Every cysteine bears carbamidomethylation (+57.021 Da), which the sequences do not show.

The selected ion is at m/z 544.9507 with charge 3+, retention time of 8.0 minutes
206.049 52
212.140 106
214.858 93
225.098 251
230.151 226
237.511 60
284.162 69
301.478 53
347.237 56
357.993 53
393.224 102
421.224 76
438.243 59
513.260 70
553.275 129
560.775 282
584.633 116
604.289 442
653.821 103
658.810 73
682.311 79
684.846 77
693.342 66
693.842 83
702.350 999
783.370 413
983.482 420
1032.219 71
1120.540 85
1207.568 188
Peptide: TKPVSHK(+72.02)TENTYR
Assignment confidence: favoured
Lower-ranked matches: none
Interpreted peaks:
212.140,b2-H2O
225.098,internal SH
230.151,b2
284.162,internal PVS
421.224,y3-H2O
553.275,y4
560.775,y8++
604.289,y9++
653.821,y10++
682.311,y5
693.342,y11-H2O++
693.842,y11-NH3++
702.350,y11++
783.370,y6
983.482,y7
1120.540,y8
1207.568,y9

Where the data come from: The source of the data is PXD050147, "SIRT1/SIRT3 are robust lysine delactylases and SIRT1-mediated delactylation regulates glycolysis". The origin of the sample is Homo sapiens. Sample details: strain: HepG2; material: cells; health: hepatoblastoma; genotype: SIRT1 knockout; extract: lysine lactylation peptide enrichment (pan anti-Kla). Peptides were generated by digestion with trypsin. MS2 spectra: HCD, acquired on Q Exactive HF.